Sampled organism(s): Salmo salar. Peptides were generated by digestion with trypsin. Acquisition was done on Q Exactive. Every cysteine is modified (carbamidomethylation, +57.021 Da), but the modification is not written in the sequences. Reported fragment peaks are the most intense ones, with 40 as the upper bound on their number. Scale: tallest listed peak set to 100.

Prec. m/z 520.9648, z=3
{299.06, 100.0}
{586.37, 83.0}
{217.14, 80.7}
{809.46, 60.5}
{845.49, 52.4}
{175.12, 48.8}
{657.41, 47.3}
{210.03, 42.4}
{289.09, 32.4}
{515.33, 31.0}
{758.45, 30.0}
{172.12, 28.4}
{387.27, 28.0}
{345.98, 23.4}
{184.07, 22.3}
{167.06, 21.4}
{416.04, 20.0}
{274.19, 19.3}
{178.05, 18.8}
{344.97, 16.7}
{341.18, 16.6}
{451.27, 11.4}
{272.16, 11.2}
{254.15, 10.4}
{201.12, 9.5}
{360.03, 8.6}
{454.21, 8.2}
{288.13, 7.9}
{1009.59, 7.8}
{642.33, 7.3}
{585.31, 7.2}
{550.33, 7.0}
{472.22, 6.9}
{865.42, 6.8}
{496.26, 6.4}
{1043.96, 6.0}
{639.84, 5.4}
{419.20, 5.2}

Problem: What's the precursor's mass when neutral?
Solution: A neutral mass of 1559.873 Da follows from (m/z − 1.00728) × 3.

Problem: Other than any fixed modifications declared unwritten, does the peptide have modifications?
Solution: No, none to report.

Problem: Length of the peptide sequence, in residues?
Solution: 15 amino acid residues.

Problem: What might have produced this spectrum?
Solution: MLSALSLSTAAQIVR (almost certain)

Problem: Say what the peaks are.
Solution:
175.12 y1+
201.12 LS internal
217.14 a2+
254.15 LSA-H2O internal
272.16 LSA internal
274.19 y2+
387.27 y3+
515.33 y4+
585.31 b6-H2O+
586.37 y5+
657.41 y6+
758.45 y7+
845.49 y8+